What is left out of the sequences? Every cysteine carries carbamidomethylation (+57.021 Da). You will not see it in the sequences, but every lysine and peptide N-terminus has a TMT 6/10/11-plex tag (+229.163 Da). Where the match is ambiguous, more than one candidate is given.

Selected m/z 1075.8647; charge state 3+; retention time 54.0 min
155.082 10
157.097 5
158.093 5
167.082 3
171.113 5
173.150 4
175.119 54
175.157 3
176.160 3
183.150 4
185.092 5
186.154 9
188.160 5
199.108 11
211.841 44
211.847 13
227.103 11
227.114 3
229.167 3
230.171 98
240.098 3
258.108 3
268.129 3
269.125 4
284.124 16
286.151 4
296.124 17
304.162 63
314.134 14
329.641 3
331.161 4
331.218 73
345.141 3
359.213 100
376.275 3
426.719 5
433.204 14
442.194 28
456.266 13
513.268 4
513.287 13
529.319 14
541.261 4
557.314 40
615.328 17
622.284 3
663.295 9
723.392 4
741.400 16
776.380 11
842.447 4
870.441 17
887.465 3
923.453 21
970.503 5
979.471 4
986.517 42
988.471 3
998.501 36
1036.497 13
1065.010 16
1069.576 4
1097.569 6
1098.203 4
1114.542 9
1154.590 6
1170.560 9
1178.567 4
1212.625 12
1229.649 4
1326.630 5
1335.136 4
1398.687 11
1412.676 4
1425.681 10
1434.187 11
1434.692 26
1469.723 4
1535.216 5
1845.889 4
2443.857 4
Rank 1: EPTPSEQVGPEGSGSAAGESRPILTEEER
P(correct): 99%
Molecular formula: C131[13C]4H218N37[15N]O53 | Calculated mass: 3224.5636 Da | Precursor error: +2.7 ppm | Explained intensity: 85% | Bonds covered: 16 of 28 | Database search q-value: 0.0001 | From protein: UBX domain-containing protein 1 (Ubxn1, Q922Y1) | Residues: 63-91 | Order not fixed by the main ion series: P4-S5, P10-E11, G12-E19, S20-R21, P22-I23, T25-E26
Matched peaks:
- 155.08: GP internal
- 157.10: VG internal
- 158.09: y1-17
- 167.08: PS-18 internal
- 171.11: PT-28 internal
- 175.12: y1
- 185.09: PS internal
- 199.11: PT internal
- 227.10: PE internal
- 230.17: intact tag
- 240.10: EQ-18 internal
- 258.11: EQ internal
- 284.12: GPE internal
- 286.15: y2-18
- 296.12: PSE-18 internal
- 304.16: y2
- 314.13: PSE internal
- 331.22: a1
- 345.14: SEQ internal
- 359.21: b1
- 433.20: y3
- 442.19: PSEQ internal
- 456.27: b2
- 529.32: a3
- 541.26: PSEQV internal
- 557.31: b3
- 615.33: y10(2+)
- 663.30: y5
- 723.39: b5-18
- 741.40: b5
- 776.38: y6
- 842.45: a6
- 870.44: b6
- 923.45: y18(2+)
- 970.50: a7
- 986.52: y8
- 998.50: b7
- 1036.50: y20(2+)
- 1065.01: y21(2+)
- 1069.58: a8
- 1097.57: b8
- 1114.54: y22(2+)
- 1154.59: b9
- 1178.57: y23(2+)
- 1212.63: y10-17
- 1229.65: y10
- 1326.63: y26-17(2+)
- 1335.14: y26(2+)
- 1398.69: y12-17
- 1425.68: y28-17(2+)
- 1434.19: y28(2+)
- 1434.69: y28(2+) M+1
- 1469.72: y13-17
- 1845.89: y18

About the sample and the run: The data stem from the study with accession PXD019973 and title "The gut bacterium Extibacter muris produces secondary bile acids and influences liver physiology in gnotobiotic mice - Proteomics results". The sample was obtained from Mus musculus. Conditions of this sample: material: liver. Proteolysis: trypsin. Acquisition was done on Q Exactive HF.